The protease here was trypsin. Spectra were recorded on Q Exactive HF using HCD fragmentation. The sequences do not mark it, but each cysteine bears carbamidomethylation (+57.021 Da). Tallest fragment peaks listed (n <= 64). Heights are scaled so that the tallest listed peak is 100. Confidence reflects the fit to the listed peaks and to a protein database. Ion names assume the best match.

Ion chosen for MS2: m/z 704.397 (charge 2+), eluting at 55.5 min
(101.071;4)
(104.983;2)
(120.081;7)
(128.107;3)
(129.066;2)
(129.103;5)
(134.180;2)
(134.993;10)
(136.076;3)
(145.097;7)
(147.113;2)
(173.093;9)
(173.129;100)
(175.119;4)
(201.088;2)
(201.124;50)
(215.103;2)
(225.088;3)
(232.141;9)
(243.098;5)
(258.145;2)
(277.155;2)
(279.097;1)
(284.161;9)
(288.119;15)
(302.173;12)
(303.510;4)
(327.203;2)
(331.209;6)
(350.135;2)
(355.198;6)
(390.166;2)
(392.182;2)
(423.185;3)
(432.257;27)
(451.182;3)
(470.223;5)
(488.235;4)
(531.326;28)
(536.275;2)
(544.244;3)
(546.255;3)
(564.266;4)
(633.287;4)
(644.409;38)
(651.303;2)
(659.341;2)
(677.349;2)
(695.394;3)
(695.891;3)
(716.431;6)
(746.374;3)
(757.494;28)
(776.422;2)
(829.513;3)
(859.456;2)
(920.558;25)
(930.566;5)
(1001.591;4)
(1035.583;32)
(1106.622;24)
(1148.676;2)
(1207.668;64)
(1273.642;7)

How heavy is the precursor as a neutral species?
1406.779 Da = 2 × (m/z − 1.00728).

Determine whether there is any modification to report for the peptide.
No, none.

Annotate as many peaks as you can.
m/z 175.12: y1
m/z 232.14: y2
m/z 331.21: y3
m/z 432.26: y4
m/z 531.33: y5
m/z 644.41: y6
m/z 757.49: y7
m/z 920.56: y8
m/z 1035.58: y9
m/z 1106.62: y10
m/z 1207.67: y11
m/z 201.12: b2
m/z 302.17: b3
m/z 488.24: b5
m/z 651.30: b6
m/z 284.16: b3-18
m/z 355.20: b4-18
m/z 470.22: b5-18
m/z 633.29: b6-18
m/z 746.37: b7-18
m/z 859.46: b8-18
m/z 173.13: a2
m/z 695.39: prec-18^2
m/z 145.10: TA-28 internal
m/z 173.09: TA internal
m/z 258.15: TVG internal
m/z 277.16: YL internal
m/z 279.10: DY internal
m/z 288.12: TAD internal
m/z 350.14: ADY internal
m/z 392.18: DYL internal
m/z 451.18: TADY internal
m/z 136.08: Y immonium
m/z 695.89: prec-18^2 isotope

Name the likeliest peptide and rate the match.
TVTADYLLVTVGR - almost certain

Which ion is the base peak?
Peak at m/z 173.129, assigned a2: the first 2 residues (TV), charge 1+, minus CO.

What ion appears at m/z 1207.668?
m/z 1207.668 = y11; the last 11 residues (TADYLLVTVGR), charge 1+.